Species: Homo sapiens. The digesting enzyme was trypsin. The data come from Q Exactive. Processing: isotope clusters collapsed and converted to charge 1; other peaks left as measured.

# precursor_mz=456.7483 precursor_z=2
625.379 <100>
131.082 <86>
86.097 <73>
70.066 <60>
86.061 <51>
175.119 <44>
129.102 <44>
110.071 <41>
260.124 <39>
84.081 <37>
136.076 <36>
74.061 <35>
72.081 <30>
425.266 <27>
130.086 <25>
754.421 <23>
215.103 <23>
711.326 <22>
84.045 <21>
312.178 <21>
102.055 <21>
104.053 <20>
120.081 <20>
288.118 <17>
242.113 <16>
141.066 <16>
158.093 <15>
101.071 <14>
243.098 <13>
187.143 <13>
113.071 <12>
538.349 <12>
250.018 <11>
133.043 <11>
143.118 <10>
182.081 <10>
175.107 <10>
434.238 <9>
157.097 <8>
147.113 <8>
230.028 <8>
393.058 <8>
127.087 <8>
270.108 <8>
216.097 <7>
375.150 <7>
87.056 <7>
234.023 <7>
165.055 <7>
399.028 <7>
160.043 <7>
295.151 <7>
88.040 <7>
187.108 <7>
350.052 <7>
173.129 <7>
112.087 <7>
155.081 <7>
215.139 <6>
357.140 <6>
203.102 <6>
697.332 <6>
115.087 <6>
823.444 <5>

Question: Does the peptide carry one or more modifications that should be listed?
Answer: Yes. What should be reported: carbamidomethylation on the N-terminus.

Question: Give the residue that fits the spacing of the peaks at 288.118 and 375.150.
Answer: Delta = 87.032; match: serine (S) (residue mass 87.032).

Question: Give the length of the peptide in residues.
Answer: The peptide is 7 residues long.

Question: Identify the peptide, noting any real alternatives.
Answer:
1. [+57.0215]-TESIIHR 85%

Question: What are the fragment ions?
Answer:
mz,ion
175.119,y1
312.178,y2
425.266,y3
538.349,y4
625.379,y5
754.421,y6
288.118,b2
375.150,b3
158.093,y1-NH3
295.151,y2-NH3
270.108,b2-H2O
357.140,b3-H2O
131.082,a1
260.124,a2
74.061,imm T
84.045,imm E-H2O
86.097,imm L/I
102.055,imm E
110.071,imm H
112.087,imm R-NH3

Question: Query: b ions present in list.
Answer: b2 and b3.